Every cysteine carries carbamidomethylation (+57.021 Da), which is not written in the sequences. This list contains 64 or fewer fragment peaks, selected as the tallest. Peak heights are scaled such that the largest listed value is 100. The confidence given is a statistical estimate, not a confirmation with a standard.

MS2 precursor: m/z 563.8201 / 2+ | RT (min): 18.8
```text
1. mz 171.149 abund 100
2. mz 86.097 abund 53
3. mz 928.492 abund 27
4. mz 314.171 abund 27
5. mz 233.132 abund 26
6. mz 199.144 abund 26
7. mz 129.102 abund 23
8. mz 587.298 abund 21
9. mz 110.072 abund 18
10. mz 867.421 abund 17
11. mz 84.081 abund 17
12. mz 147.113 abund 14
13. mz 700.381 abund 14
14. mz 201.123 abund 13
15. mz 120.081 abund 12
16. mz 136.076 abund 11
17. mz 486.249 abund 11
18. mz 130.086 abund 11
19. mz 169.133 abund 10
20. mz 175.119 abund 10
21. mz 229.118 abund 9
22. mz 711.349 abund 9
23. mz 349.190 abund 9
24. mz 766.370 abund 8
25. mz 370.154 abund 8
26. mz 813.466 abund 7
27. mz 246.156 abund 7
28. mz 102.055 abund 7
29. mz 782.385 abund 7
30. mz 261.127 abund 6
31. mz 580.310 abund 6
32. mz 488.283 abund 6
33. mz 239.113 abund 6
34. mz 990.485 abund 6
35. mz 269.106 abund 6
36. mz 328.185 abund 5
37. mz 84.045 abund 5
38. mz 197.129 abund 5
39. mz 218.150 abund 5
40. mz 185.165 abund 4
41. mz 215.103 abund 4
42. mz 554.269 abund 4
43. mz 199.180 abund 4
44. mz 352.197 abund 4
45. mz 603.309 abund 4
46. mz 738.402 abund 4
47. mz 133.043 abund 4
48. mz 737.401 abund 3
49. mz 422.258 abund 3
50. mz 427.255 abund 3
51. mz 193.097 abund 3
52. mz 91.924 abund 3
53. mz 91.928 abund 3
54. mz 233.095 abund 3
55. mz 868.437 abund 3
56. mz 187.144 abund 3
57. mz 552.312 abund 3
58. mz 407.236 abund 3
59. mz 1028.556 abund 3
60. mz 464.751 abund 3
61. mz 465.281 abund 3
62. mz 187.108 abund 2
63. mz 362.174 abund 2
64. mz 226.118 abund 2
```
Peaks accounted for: 84.081 imm(K-NH3), 86.097 imm(L/I), 110.072 imm(H), 129.102 y(1)-H2O+, 130.086 y(1)-NH3+, 147.113 y(1)+, 171.149 a(2)+, 187.108 int. VD-CO, 199.144 b(2)+, 201.123 y(2)-NH3+, 215.103 int. VD, 218.150 y(2)+, 229.118 int. DL, 239.113 int. TH, 269.106 int. HM, 314.171 b(3)+, 328.185 int. VDL, 349.190 y(3)+, 352.197 int. ITH, 370.154 int. THM, 407.236 y(7)++, 427.255 b(4)+, 464.751 y(8)++, 465.281 int. LITH, 486.249 y(4)+, 587.298 y(5)+, 700.381 y(6)+, 813.466 y(7)+, 928.492 y(8)+
Candidate: VVDLITHMAK [99%]
Matched intensity: 67%; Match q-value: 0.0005; Neutral mass: 1125.626 Da; Order not fixed by the main ion series: none

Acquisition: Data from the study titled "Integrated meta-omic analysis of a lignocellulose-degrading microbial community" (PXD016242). Sample details: organism: SEM1b microbial consortium (Ruminiclostridium thermocellum, Coprothermobacter proteolyticus, Methanothermobacter thermautotrophicus and others); material: cells from culture; medium: spruce cellulose medium; time: 13 h. enzyme=trypsin. Mass spectrometer Q Exactive, fragmentation HCD.